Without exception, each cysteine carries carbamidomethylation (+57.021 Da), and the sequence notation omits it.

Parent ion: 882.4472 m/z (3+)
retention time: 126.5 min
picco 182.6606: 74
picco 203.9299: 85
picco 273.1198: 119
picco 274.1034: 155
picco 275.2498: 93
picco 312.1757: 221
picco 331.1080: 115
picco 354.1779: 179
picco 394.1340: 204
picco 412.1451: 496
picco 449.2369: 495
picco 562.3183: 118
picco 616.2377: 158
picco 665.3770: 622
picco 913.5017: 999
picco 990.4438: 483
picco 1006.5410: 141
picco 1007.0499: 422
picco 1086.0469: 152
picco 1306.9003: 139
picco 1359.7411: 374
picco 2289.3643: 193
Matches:
* [Carbamyl]-ETCSLWPGQALSLQVEQLLHHR - very likely
Calculated mass: 2644.3180 Da
Error: +0.7 ppm
Protein: Spermidine synthase (SRM, P19623)
Measured neutral mass: 2644.320 Da
Matched peaks:
picco 182.6606: 74 (none)
picco 203.9299: 85 (none)
picco 273.1198: 119 (none)
picco 274.1034: 155 (b2)
picco 275.2498: 93 (none)
picco 312.1757: 221 (y2)
picco 331.1080: 115 (none)
picco 354.1779: 179 (internal PGQA)
picco 394.1340: 204 (none)
picco 412.1451: 496 (none)
picco 449.2369: 495 (y3)
picco 562.3183: 118 (y4)
picco 616.2377: 158 (b5-H2O)
picco 665.3770: 622 (none)
picco 913.5017: 999 (y16^2)
picco 990.4438: 483 (none)
picco 1006.5410: 141 (y17^2)
picco 1007.0499: 422 (none)
picco 1086.0469: 152 (none)
picco 1306.9003: 139 (none)
picco 1359.7411: 374 (y11)
picco 2289.3643: 193 (none)

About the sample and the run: The sample was prepared from Homo sapiens. Sample conditions: material: cultured cells; fraction: HILIC fraction 12. Digestion protease: trypsin. Tandem mass spectra were obtained by HCD.